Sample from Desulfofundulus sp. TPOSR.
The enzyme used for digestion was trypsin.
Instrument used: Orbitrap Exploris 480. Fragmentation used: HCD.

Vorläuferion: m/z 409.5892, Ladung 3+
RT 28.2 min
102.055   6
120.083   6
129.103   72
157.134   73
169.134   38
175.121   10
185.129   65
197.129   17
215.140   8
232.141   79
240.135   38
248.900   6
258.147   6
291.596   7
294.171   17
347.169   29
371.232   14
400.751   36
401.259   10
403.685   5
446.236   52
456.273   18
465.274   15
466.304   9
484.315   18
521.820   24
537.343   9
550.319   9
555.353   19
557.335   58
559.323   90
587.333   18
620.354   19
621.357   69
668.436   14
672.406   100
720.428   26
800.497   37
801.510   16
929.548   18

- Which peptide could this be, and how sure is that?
  IALEKLIVDGR
Estimated probability: 0.99

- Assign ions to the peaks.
  175.121 → y1
232.141 → y2
347.169 → y3
446.236 → y4
559.323 → y5
672.406 → y6
800.497 → y7
400.751 → y7 2+
929.548 → y8
465.274 → y8 2+
521.820 → y9 2+
557.335 → y10 2+
185.129 → b2
555.353 → b5
668.436 → b6
456.273 → y8-H2O 2+
537.343 → b5-H2O
157.134 → a2
240.135 → int EK-H2O
258.147 → int EK
371.232 → int LEK
484.315 → int LEKL
102.055 → imm(E)